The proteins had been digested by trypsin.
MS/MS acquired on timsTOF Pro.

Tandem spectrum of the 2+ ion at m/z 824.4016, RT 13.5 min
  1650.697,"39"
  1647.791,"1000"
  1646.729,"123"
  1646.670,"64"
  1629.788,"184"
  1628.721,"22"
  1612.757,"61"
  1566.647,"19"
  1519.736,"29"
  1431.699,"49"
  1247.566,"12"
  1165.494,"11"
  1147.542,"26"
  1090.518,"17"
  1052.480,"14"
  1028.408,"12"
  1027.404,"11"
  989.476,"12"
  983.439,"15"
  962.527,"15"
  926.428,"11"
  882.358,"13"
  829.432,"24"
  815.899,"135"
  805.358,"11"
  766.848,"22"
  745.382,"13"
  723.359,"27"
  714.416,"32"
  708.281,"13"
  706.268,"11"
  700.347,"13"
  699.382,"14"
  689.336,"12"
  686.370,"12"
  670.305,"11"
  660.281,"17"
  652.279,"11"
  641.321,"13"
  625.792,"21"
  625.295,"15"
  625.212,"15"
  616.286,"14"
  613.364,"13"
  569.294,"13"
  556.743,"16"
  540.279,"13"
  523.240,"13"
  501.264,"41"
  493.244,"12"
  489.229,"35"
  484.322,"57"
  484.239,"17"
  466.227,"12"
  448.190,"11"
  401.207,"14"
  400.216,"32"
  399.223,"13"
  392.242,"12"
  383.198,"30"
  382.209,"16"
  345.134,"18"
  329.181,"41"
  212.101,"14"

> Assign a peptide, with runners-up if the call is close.
QSLATGTC(cam)DTEPVIR
Confidence: 99%

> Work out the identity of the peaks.
ion	m/z
precursor	1647.791
precursor-NH3++	815.899
y4	484.322
b3	329.181
b5	501.264
b4	400.216
y6	714.416
y14	1519.736
y10	1147.542
y7	829.432
b5-NH3	484.239
y9	1090.518
b4-H2O	382.209
y11-NH3++	616.286
b7-H2O	641.321
b6-H2O	540.279
y5	613.364
y8	989.476

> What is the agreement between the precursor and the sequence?
Calculated m/z 824.4040 implies an error of -2.9 ppm.

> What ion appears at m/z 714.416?
The ion y6 gives the peak at m/z 714.416; it corresponds to the last 6 residues (TEPVIR), charge 1+.